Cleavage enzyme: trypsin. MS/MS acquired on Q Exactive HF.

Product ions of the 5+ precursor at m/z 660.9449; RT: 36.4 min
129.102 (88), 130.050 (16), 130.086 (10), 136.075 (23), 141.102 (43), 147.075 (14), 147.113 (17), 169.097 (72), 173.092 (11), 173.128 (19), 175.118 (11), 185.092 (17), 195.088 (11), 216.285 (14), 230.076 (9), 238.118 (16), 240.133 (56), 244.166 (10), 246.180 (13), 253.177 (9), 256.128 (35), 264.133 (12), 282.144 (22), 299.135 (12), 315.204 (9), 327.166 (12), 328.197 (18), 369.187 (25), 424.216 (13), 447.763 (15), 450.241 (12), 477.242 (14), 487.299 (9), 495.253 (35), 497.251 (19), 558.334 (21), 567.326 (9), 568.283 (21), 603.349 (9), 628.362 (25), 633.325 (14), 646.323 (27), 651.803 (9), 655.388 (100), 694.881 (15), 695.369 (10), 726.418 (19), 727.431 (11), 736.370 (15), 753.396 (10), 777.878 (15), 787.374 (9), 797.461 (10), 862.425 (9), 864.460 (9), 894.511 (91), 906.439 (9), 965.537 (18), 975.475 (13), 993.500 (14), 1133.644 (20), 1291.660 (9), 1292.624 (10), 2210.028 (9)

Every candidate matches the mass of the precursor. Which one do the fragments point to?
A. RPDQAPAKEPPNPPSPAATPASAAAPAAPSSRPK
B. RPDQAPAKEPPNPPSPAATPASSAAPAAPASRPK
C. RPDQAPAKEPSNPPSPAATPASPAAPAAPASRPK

C (RPDQAPAKEPSNPPSPAATPASPAAPAAPASRPK).

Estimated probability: 99%
Peak assignments: 655.388 y6, 894.511 y9, 129.102 y1-H2O, 169.097 AP internal, 240.133 APA internal, 141.102 AP-CO internal, 495.253 PASPAA internal, 256.128 SPA internal, 646.323 b12^2, 369.187 b3, 282.144 PPS internal, 568.283 b5, 558.334 y5, 1133.644 y12, 497.251 b4, 726.418 y7, 965.537 y10, 328.197 y6^2, 185.092 PS internal, 147.113 y1, 238.118 SPA-H2O internal, 447.763 y9^2, 736.370 b7, 694.881 y15^2, 777.878 b15-H2O^2, 993.500 b9, 424.216 PSPAA internal, 299.135 PSN internal, 327.166 SPAA internal, 264.133 PPS-H2O internal, 173.092 AT internal, 130.086 y1-NH3, 244.166 y2, 797.461 y8, 567.326 y12^2, 864.460 b8, 487.299 y4, 906.439 b18^2, 862.425 b17-NH3^2